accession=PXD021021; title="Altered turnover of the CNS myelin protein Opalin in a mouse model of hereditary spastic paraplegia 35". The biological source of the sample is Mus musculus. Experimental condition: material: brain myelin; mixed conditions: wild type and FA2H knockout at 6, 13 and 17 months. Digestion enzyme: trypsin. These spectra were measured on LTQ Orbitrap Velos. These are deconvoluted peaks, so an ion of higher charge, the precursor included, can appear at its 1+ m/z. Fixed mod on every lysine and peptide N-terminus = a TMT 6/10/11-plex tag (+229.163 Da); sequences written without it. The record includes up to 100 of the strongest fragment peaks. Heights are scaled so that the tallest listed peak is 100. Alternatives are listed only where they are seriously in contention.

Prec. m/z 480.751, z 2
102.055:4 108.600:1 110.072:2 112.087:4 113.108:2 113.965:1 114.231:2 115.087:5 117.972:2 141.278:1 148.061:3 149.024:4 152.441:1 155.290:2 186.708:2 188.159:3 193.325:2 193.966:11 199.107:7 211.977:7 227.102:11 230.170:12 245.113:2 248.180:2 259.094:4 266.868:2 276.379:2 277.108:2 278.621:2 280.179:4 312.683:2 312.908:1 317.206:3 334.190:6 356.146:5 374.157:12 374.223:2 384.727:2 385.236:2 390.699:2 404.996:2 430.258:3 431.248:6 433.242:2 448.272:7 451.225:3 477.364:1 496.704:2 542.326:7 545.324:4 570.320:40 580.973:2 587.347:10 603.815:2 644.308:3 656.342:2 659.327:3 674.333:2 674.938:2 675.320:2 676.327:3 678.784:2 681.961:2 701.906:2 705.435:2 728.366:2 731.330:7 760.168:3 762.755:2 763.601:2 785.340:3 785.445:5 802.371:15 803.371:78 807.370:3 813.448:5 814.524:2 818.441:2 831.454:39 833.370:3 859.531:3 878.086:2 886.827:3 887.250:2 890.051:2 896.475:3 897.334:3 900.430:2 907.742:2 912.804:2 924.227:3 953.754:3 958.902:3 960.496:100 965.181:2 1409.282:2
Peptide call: SGGRPEE
Estimated confidence: 98%
Formula: C36[13C]4H66N11[15N]O15
Monoisotopic mass: 959.4875 Da
Backbone bonds with an ion: 6 of 6
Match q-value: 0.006
Protein: Neurofascin (Nfasc, Q810U3)
Taxon: Mus musculus
Neutral mass: 959.487 Da
Cleavage: one end was not made by the enzyme
Residues whose order the peaks leave open: none
Interpreted peaks:
148.061 → y1
277.108 → y2
374.157 → y3
644.308 → y6
317.206 → b1
374.223 → b2
431.248 → b3
587.347 → b4
813.448 → b6
259.094 → y2-H2O
356.146 → y3-H2O
570.320 → b4-NH3
334.190 → b5-NH3²⁺
960.496 → p
102.055 → imm. E
112.087 → imm. R-NH3
230.170 → cleaved tag